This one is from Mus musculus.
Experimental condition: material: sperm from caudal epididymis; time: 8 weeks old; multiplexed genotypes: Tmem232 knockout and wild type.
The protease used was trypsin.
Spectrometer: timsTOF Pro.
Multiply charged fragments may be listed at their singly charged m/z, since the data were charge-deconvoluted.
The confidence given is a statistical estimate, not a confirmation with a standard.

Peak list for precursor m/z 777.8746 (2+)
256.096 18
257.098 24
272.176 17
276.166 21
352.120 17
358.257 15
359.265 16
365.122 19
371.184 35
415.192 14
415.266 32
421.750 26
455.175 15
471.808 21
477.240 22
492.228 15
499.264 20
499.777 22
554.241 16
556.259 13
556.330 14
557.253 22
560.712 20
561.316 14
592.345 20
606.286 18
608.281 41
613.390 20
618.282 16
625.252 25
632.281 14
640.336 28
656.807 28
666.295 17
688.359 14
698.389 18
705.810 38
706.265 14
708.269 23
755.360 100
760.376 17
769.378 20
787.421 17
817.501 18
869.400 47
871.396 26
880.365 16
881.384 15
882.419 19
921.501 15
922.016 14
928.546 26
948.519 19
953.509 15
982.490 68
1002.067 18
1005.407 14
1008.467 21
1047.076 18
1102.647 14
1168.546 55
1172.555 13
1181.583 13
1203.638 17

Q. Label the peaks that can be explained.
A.
mz,ion
477.240,y4+
608.281,y5+
755.360,y6+
869.400,y7+
982.490,y8+
1168.546,y9+
256.096,b3-H2O+
769.378,precursor-NH3++

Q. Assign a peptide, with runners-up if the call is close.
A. DGTIWLNFMGC(cam)LK (confidence 99%)